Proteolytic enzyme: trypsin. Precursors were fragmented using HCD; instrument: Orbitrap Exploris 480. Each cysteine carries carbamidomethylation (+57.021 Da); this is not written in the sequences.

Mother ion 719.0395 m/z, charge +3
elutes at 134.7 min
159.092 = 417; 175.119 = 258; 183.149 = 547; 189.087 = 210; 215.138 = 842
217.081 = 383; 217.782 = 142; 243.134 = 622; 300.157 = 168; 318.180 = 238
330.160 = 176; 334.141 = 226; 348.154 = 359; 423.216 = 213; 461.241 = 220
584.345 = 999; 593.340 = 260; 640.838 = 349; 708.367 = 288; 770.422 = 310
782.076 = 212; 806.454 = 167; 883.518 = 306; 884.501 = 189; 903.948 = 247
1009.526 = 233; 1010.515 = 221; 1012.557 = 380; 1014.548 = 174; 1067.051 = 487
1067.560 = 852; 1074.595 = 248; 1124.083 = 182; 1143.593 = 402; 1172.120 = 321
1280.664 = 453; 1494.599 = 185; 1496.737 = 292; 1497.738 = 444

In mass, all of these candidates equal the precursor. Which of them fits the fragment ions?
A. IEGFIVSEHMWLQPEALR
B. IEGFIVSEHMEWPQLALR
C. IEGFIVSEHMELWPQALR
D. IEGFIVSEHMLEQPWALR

Result: C, IEGFIVSEHMELWPQALR.

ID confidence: confident, 99%
Assignments:
- 175.119: y1
- 584.345: y5
- 770.422: y6
- 883.518: y7
- 1012.557: y8
- 1143.593: y9
- 1280.664: y10
- 640.838: y10(2+)
- 1496.737: y12
- 243.134: b2
- 300.157: b3
- 215.138: a2
- 189.087: internal-SE-CO
- 217.081: internal-SE
- 318.180: internal-GFI
- 334.141: internal-EGF
- 159.092: imm(W)
- 1497.738: y12 isotope